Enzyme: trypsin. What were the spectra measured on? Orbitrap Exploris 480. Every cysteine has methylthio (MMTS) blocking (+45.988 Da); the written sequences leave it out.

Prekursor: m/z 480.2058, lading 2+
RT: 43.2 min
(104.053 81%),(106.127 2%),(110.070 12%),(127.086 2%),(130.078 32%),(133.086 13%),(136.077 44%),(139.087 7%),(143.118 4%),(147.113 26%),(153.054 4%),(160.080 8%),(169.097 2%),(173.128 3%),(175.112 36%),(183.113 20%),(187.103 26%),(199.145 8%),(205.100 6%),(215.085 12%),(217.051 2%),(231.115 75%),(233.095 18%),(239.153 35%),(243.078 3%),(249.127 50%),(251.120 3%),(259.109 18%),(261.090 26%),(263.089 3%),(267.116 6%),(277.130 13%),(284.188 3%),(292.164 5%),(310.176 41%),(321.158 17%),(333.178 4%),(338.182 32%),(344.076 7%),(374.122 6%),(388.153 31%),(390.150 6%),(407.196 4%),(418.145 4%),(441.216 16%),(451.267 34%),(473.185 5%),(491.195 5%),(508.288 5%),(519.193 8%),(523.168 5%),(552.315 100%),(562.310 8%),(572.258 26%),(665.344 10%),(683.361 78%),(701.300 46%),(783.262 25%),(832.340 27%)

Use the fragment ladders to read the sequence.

Taking the precursor at m/z 480.2058 with its charge of 2+, we get a neutral mass of 958.397 Da.

Reading from the C-terminal end, the y series starts at water plus a proton (19.018):
y1 147.113: +128.095 = K
y2 310.176: +163.063 = Y
y3 441.216: +131.040 = M
y4 572.258: +131.042 = M
y5 701.300: +129.042 = E
y6 832.340: +131.040 = M
MH+ - last y ion: 127.06 = T with the terminal +26.02

b-ion ladder, read starting at the N-terminus, from a single proton (1.007):
b2 259.109: +258.102 = possibly E + E
b3 388.153: +129.044 = E
b4 519.193: +131.040 = M
Last b -> MH+ - H2O (whole peptide): 422.20 = a gap that this step does not resolve

The matched peptide is [Delta:H(2)C(2)]-TMEMMYK, calculated mass 958.396 Da.

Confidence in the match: strong
Ion assignments:
  104.053 imm M
  136.077 imm Y
  147.113 y1
  231.115 a2
  259.109 b2
  292.164 y2-H2O
  310.176 y2
  388.153 b3
  441.216 y3
  519.193 b4
  523.168 int MEMM
  572.258 y4
  701.300 y5
  832.340 y6